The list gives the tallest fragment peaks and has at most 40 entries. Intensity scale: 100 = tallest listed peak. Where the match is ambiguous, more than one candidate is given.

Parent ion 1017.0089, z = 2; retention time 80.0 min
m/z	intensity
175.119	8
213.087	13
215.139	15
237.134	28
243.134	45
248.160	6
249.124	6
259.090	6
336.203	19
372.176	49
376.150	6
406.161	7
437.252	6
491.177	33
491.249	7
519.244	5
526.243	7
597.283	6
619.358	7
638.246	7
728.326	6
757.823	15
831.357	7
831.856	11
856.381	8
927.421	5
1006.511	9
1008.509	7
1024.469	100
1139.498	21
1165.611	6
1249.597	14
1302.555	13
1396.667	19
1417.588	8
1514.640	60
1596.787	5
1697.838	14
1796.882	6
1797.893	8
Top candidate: VHVTSIFGADTGEFFIHR (very likely, 90%)
Matched intensity: 24%
Cleavages seen: 7 of 17
Precursor neutral mass: 2032.003 Da
Interpreted peaks:
175.119 y1
237.134 b2
336.203 b3
437.252 b4
619.358 b6-H2O
1006.511 y8
1008.509 precursor-NH3(2+)
1249.597 y11
1396.667 y12
1596.787 y14
1697.838 y15
1796.882 y16
1797.893 y16 M+1

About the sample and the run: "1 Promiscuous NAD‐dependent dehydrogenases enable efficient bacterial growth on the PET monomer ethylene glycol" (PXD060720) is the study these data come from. The sample originates from Paracoccus denitrificans SD1. Recorded for this sample: material: cells. enzyme=trypsin. Precursors were fragmented using HCD; instrument: Orbitrap Exploris 480.